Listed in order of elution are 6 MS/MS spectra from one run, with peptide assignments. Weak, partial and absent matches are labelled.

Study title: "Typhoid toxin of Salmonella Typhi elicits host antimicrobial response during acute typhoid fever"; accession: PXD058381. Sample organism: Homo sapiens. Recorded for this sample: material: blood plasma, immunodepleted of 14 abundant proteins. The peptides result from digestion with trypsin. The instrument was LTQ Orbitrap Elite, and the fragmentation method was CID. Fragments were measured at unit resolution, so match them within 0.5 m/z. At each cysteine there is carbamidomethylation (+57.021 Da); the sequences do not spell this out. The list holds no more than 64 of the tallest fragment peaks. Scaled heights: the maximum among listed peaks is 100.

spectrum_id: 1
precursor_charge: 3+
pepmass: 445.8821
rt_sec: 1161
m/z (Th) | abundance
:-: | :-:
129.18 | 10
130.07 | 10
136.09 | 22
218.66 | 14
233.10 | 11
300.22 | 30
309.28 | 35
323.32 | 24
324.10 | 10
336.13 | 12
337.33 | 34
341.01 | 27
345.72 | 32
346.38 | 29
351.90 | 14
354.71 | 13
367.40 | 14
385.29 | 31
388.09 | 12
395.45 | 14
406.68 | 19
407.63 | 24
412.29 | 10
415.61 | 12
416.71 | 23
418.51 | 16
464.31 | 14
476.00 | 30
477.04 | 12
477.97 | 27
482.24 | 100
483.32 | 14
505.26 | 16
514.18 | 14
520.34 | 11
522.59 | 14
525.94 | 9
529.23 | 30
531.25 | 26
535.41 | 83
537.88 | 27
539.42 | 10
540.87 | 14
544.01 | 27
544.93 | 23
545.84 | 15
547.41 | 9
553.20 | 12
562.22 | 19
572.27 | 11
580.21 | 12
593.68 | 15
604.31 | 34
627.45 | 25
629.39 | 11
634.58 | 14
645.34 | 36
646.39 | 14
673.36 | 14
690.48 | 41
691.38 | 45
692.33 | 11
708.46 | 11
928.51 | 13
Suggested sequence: RVEPYGEN(-17.03)FNK (55%); alternatively RVEPYGENFN(-17.03)K (10%); alternatively another sequence or form (35%)
Observed mass: 1334.624 Da
Fragment assignments (best match): 136.09 = imm Y, 323.32 = b5^2, 346.38 = y6^2, 351.90 = b6^2, 385.29 = b3, 464.31 = b4-H2O, 476.00 = y8^2, 482.24 = b4, 483.32 = b4 13C, 505.26 = y4, 540.87 = y9^2, 645.34 = b5, 646.39 = b5 13C, 691.38 = y6, 692.33 = y6 13C, 928.51 = b8

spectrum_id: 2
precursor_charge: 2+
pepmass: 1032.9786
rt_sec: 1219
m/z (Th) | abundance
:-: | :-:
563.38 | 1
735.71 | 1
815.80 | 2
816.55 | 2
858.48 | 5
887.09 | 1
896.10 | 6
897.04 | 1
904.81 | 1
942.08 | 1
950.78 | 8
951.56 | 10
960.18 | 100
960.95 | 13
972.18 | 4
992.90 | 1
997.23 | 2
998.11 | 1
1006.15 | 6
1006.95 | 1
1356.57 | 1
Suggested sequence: not identified
Observed mass: 2063.943 Da

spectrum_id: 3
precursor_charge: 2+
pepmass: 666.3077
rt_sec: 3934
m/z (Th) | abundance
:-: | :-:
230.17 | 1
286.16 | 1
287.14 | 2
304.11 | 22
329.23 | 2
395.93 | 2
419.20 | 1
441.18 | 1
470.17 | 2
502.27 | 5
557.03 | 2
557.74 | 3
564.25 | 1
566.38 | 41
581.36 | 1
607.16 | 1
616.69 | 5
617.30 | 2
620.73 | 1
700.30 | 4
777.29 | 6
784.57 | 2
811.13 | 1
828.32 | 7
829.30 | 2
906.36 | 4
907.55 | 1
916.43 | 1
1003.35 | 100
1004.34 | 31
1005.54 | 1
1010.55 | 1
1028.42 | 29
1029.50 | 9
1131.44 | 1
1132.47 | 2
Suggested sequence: VTKPEDNEDER (99%)
Modified residues: none | Bond coverage: 7 of 10 | Observed mass: 1330.601 Da
Fragment assignments: 304.11 = y2, 329.23 = b3, 419.20 = y3, 502.27 = y8^2, 566.38 = y9^2, 616.69 = y10^2, 777.29 = y6, 906.36 = y7, 907.55 = y7 13C, 1003.35 = y8, 1004.34 = y8 13C, 1028.42 = b9, 1029.50 = b9 13C

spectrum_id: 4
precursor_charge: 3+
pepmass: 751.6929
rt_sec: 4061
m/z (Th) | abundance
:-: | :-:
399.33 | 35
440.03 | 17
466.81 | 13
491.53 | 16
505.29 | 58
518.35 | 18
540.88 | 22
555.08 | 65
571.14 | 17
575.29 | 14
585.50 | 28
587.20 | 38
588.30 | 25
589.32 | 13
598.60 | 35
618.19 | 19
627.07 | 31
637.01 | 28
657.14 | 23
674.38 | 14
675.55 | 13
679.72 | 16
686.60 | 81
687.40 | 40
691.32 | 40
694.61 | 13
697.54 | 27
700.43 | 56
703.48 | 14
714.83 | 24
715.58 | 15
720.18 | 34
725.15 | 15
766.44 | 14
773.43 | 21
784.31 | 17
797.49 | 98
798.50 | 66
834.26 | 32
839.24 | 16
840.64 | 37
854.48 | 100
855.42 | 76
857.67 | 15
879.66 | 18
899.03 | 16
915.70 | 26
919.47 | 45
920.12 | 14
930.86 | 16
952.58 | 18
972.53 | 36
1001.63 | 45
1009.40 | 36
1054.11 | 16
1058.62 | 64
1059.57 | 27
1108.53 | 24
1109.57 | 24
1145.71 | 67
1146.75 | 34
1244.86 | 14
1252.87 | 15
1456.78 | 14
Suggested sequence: (+27.99)-KPDVSHGEMVSGFGPIYNYK (75%); alternatively K(+27.99)PDVSHGEMVSGFGPIYNYK (5%); alternatively another sequence or form (20%)
Observed mass: 2252.057 Da
Fragment assignments (best match): 399.33 = y6^2 or b11^3, 440.03 = b8^2, 505.29 = b9^2, 555.08 = b10^2, 587.20 = y4, 598.60 = b11^2, 627.07 = b12^2, 674.38 = b6-H2O, 700.43 = y5, 797.49 = y6, 798.50 = y6 13C, 834.26 = b16^2, 854.48 = y7, 915.70 = b17^2, 972.53 = b18^2, 1001.63 = y8, 1009.40 = b9, 1054.11 = b19^2, 1058.62 = y9, 1059.57 = y9 13C, 1108.53 = b10, 1145.71 = y10, 1146.75 = y10 13C, 1244.86 = y11, 1456.78 = b14

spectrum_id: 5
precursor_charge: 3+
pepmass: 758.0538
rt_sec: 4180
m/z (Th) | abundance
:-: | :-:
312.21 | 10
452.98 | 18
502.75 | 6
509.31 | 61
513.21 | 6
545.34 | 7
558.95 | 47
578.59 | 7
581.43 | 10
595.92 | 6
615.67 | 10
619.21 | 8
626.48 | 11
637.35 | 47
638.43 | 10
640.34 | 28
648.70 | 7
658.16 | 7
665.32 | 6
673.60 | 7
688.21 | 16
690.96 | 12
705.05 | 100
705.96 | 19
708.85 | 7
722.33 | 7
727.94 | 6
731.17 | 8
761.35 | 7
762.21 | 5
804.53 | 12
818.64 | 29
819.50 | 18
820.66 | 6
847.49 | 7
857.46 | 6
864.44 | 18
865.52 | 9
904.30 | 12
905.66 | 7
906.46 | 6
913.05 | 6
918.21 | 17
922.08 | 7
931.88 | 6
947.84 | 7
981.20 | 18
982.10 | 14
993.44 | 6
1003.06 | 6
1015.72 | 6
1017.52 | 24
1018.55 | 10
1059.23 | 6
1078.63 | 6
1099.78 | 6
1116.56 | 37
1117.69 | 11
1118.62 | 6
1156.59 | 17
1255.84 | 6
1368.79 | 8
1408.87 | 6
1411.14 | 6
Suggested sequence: EGAIHREE(-18.01)LVYELNPLDHR (30%); alternatively EGAIHRE(-18.01)ELVYELNPLDHR (30%); alternatively E(-18.01)GAIHREELVYELNPLDHR (25%); alternatively another sequence or form (15%)
Observed mass: 2271.140 Da
Fragment assignments (best match): 312.21 = y2, 452.98 = b8^2, 509.31 = b9^2, 558.95 = b10^2, 637.35 = y5, 638.43 = y5 13C, 640.34 = b11^2, 705.05 = b12^2, 761.35 = b13^2, 818.64 = b14^2, 847.49 = y7-NH3, 864.44 = y7, 865.52 = y7 13C, 904.30 = b8, 981.20 = b17^2, 993.44 = y8, 1017.52 = b9, 1018.55 = b9 13C, 1116.56 = b10, 1117.69 = b10 13C, 1156.59 = y9, 1368.79 = y11

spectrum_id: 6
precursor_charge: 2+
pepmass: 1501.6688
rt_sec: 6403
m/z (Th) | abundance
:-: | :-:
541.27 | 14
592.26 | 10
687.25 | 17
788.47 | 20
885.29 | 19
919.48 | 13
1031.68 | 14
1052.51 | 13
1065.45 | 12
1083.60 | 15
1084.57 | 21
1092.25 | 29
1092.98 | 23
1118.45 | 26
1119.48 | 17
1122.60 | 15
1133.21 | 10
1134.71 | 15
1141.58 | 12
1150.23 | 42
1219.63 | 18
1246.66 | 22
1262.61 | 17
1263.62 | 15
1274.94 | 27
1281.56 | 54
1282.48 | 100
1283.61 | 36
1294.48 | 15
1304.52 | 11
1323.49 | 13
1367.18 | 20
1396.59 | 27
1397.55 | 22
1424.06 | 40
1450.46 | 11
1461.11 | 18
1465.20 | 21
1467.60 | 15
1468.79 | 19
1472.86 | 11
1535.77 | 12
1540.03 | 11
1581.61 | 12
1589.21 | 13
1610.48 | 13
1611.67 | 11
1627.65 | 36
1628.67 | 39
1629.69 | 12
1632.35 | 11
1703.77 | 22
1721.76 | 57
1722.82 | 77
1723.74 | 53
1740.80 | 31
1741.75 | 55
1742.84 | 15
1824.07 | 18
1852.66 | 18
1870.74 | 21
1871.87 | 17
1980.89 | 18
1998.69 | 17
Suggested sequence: not identified
Observed mass: 3001.323 Da